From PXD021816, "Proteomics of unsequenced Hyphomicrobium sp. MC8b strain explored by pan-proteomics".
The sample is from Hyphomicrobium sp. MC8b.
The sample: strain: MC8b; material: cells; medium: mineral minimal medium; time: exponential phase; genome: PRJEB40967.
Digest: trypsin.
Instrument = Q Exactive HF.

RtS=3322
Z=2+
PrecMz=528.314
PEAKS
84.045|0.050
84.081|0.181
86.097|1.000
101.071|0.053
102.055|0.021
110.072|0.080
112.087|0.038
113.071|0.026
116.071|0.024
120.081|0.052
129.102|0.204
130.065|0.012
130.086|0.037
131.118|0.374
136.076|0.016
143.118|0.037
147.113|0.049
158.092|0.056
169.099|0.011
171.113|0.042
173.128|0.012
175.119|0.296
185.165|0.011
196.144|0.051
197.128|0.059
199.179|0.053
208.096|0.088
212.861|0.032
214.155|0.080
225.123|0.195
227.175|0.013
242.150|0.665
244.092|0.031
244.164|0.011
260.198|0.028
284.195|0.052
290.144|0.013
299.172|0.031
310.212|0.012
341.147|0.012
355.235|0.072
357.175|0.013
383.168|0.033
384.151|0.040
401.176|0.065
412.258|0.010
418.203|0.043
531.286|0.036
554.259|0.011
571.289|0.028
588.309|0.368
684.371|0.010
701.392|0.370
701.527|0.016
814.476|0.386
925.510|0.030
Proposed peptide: LQIIGIQDR (99%)
Formula: C46H82N14O14; Share of listed intensity explained: 73%; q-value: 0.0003; Neutral mass: 1054.613 Da
Peaks accounted for:
84.045: Imm-Q-NH3
86.097: Imm-L/I
101.071: Imm-Q
112.087: Imm-R-NH3
143.118: IG-CO internal
158.092: y1-NH3
171.113: IG internal
175.119: y1
199.179: II-CO internal
214.155: a2
225.123: b2-NH3
227.175: II internal
242.150: b2
244.092: QD internal
284.195: IIG internal
290.144: y2
299.172: GIQ internal
355.235: b3
357.175: IQD internal
401.176: y3-NH3
412.258: QIIG internal
418.203: y3
531.286: y4
588.309: y5
684.371: y6-NH3
701.392: y6
814.476: y7
925.510: y8-NH3